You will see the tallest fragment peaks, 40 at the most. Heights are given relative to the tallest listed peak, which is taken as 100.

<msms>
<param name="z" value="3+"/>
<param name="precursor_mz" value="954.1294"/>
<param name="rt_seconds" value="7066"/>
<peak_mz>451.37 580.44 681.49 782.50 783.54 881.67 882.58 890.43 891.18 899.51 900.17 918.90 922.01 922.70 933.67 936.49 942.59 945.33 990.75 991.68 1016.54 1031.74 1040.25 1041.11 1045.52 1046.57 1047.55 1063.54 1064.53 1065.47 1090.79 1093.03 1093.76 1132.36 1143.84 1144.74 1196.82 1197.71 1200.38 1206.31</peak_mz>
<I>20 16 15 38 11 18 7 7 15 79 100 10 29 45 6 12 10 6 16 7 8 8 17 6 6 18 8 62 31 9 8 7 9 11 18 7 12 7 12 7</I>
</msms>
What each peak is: y1+ 451.37; y2+ 580.44; y3+ 681.49; y4+ 782.50; y4+ 13C 783.54; y5+ 881.67; y5+ 13C 882.58; y14-H2O++ 890.43; y14++ 899.51; b18++ 990.75; b19++ 1040.25; b9-H2O+ 1045.52; b9-NH3+ 1046.57; b9-NH3+ 13C 1047.55; b9+ 1063.54; b9+ 13C 1064.53; b20++ 1090.79; y17++ 1093.03; y18++ 1143.84; b22-H2O++ 1196.82; y19++ 1200.38
Call: NAEFLTC(cam)NIPTSNASNNMVTTEK(tmtpro) (prob. 0.90)
Intensity explained: 58%
Cleavages seen: 9 of 22
Measured neutral mass: 2859.366 Da

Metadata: Organism(s): Homo sapiens. Sample details: strain: HEK293A; material: cells; extract: streptavidin pulldown of biotinylated proteins; multiplexed conditions: Galphaq(Q209L)-TurboID, Galphaq(wild type)-TurboID, TurboID-CaaX control. Digestion was done with trypsin. Spectra from Orbitrap Fusion, fragmentation method CID. Fragment masses are of low resolution, good to about 0.5 m/z.